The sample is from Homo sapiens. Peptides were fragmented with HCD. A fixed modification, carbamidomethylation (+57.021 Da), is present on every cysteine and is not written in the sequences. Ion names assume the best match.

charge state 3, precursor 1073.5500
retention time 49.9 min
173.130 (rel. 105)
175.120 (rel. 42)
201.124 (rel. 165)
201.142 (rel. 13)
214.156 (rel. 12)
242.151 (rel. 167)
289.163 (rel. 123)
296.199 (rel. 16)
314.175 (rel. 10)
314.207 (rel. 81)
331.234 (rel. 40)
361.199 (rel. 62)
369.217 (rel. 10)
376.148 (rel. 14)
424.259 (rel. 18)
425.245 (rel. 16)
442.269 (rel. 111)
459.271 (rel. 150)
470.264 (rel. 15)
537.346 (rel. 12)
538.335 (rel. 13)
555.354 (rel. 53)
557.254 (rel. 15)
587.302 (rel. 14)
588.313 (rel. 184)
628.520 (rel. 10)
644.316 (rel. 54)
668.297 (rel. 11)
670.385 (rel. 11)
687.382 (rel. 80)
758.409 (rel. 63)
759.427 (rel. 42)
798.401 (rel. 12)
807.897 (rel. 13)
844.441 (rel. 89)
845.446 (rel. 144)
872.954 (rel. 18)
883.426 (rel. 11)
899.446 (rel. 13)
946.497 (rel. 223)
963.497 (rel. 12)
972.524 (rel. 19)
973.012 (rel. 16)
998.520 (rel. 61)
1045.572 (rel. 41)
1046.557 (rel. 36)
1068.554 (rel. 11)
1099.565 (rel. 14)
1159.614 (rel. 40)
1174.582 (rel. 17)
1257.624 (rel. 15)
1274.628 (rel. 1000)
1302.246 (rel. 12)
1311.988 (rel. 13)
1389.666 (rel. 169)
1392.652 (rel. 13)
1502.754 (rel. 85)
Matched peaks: {"y1": 175.120, "y2": 289.163, "y4": 459.271, "y5": 588.313, "y6": 687.382, "y8": 845.446, "y9": 946.497, "y10": 1045.572, "y11": 1159.614, "y12": 1274.628, "y13": 1389.666, "y14": 1502.754, "y12-NH3": 1257.624, "y18-H2O(2+)": 963.497, "int TV-CO": 173.130, "int TV": 201.124, "int LQ-CO": 214.156, "int LQ": 242.151, "int TVL-H2O": 296.199, "int TVL": 314.207, "int TVLQ": 442.269, "int LQID": 470.264}
Best hit: KYPM[Oxidation]AYVDYKTVLQIDDNVTSAVEGINR
Confidence in the match: 0.90
Mods: oxidation on M4; Calculated mass: 3217.5965 Da; Cleavages seen: 12 of 27; Source protein: Mitochondrial import receptor subunit TOM34 (TOMM34, Q15785); Residues whose order the peaks leave open: K1-Q14, S21-A22, G25-I26